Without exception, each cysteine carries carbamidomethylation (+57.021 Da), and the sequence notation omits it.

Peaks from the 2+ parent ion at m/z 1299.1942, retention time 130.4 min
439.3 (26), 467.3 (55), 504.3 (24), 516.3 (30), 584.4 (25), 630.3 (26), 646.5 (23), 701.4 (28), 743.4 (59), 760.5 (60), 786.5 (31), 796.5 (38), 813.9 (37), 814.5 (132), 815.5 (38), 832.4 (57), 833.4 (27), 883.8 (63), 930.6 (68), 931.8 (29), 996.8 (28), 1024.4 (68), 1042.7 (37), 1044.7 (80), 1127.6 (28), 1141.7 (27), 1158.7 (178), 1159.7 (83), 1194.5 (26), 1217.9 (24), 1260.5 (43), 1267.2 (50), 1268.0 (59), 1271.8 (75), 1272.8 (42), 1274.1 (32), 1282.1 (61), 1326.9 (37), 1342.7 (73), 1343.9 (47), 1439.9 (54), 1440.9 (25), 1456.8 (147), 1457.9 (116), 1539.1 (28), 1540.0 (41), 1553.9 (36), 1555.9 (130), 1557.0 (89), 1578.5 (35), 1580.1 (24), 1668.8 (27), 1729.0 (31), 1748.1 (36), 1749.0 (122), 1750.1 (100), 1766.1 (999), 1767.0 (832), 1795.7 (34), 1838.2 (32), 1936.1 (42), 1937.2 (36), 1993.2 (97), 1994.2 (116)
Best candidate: FEASVAGGIPIVNAINNGLNANNISK [near certain]
Precursor mass error: +5.0 ppm; Intensity explained: 80%; Bonds covered: 12 of 25; Neutral mass: 2596.374 Da; Stretches of unproven order: F1-A6, G8-I9, P10-I11, G18-L19, A21-K26
What each peak is: b5-H2O = 516.3; y6 = 646.5; b8-H2O = 701.4; y7-NH3 = 743.4; y7 = 760.5; b9-H2O = 814.5; b9 = 832.4; b9 13C = 833.4; y9 = 930.6; y9 13C = 931.8; b11 = 1042.7; y10 = 1044.7; y11 = 1158.7; y11 13C = 1159.7; y12 = 1271.8; y12 13C = 1272.8; b14 = 1326.9; y13 = 1342.7; y13 13C = 1343.9; b15 = 1439.9; b15 13C = 1440.9; y14 = 1456.8; y14 13C = 1457.9; b16 = 1553.9; y15 = 1555.9; y15 13C = 1557.0; y17-H2O = 1748.1; y17-NH3 = 1749.0; y17-NH3 13C = 1750.1; y17 = 1766.1; y17 13C = 1767.0; y19 = 1936.1; y19 13C = 1937.2; y20 = 1993.2; y20 13C = 1994.2

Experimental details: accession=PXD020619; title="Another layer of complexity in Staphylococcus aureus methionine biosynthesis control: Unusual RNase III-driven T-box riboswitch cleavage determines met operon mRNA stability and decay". Organism of origin: Staphylococcus aureus subsp. aureus str. Newman. Sample conditions: strain: Newman; material: cells; medium: chemically defined medium without methionine; treatment: methionine addition after methionine deprivation; dose: 10 mM methionine; time: 60 min after methionine addition; method: Orbitrap Elite, label-free. Protease used: trypsin. The fragments were produced by CID. The fragment scans are low resolution (about ±0.5 m/z).